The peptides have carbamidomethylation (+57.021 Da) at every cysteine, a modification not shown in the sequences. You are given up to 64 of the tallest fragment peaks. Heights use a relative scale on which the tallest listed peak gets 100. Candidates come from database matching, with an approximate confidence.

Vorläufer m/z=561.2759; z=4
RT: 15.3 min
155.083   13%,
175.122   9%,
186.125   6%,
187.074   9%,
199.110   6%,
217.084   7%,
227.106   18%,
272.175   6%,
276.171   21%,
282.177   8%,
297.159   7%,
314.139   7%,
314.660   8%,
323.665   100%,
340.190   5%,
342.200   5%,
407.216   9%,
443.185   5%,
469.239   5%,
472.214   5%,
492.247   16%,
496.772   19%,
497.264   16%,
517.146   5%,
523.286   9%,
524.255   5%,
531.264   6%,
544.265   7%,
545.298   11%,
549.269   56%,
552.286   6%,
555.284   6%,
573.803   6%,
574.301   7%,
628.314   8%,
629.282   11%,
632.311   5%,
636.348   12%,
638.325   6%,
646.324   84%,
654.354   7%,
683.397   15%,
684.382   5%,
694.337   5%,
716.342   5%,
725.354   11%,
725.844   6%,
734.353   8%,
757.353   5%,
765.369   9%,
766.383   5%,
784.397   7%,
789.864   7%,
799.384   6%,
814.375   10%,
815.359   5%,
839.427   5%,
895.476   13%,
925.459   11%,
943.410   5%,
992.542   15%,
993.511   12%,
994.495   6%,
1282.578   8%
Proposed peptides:
1. EGKPEIEGKPESEGEPGSETR: 90%
Elemental formula: C92H148N26O39; Calculated mass: 2241.0397 Da; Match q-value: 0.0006; Source protein: Transcription elongation factor A protein-like 4 (TCEAL4, Q96EI5); Residues: 91-111; Organism: Homo sapiens
Peaks accounted for:
155.083   13% (PG internal),
175.122   9% (y1),
186.125   6% (GK internal),
187.074   9% (b2),
199.110   6% (PE-CO internal),
217.084   7% (ES internal),
227.106   18% (PE internal),
272.175   6% (?),
276.171   21% (y2),
282.177   8% (?),
297.159   7% (b3-H2O),
314.139   7% (PES internal),
314.660   8% (y6-H2O++),
323.665   100% (y6++),
340.190   5% (PEI internal),
342.200   5% (?),
407.216   9% (?),
443.185   5% (PESE internal),
469.239   5% (?),
472.214   5% (y9-H2O++),
492.247   16% (y4),
496.772   19% (?),
497.264   16% (?),
517.146   5% (?),
523.286   9% (?),
524.255   5% (?),
531.264   6% (y5-H2O),
544.265   7% (?),
545.298   11% (?),
549.269   56% (y5),
552.286   6% (?),
555.284   6% (?),
573.803   6% (?),
574.301   7% (?),
628.314   8% (y6-H2O),
629.282   11% (?),
632.311   5% (?),
636.348   12% (b6-H2O),
638.325   6% (?),
646.324   84% (y6),
654.354   7% (b6),
683.397   15% (?),
684.382   5% (?),
694.337   5% (?),
716.342   5% (?),
725.354   11% (b14-H2O++),
725.844   6% (b14-NH3++),
734.353   8% (b14++),
757.353   5% (y7-H2O),
765.369   9% (?),
766.383   5% (?),
784.397   7% (?),
789.864   7% (?),
799.384   6% (?),
814.375   10% (y8-H2O),
815.359   5% (y8-NH3),
839.427   5% (?),
895.476   13% (?),
925.459   11% (?),
943.410   5% (?),
992.542   15% (?),
993.511   12% (?),
994.495   6% (?),
1282.578   8% (?)

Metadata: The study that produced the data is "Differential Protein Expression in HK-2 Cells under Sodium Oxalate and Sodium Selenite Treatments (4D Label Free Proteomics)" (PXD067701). Source species: Homo sapiens. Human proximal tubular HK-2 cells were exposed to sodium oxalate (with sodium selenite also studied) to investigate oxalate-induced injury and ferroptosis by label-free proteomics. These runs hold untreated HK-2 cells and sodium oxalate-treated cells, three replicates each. Conditions of this sample: strain: HK-2; material: cells. Digest: trypsin. The instrument in this experiment was Q Exactive; ions were fragmented by HCD.